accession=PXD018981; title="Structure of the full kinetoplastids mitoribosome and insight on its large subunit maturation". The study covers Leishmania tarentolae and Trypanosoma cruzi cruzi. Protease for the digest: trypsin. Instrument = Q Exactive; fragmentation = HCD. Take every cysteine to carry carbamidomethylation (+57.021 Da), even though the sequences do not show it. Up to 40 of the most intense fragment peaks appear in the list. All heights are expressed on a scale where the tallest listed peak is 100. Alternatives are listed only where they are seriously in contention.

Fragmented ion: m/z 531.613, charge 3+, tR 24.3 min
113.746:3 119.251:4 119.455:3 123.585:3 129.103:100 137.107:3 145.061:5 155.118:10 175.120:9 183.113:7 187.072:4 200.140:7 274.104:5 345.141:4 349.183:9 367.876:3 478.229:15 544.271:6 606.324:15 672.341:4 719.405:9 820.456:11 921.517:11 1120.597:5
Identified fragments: 175.120 y1; 349.183 y3; 478.229 y4; 606.324 y5; 719.405 y6; 820.456 y7; 921.517 y8; 1120.597 y10; 200.140 b2; 544.271 b6; 672.341 b7; 183.113 b2-NH3; 145.061 internal SG; 187.072 internal GE; 274.104 internal SGE; 345.141 internal ASGE
Possible sequences:
- KASGEAQTTLKESSR (0.99)
PTMs: none | Matched intensity: 49% | Bond coverage: 10 of 14 | Protein: Uncharacterized protein (LtaPh_2009600, A0A640KKF8) | Taxon: Leishmania tarentolae | Stretches of unproven order: K1-A2, S3-E5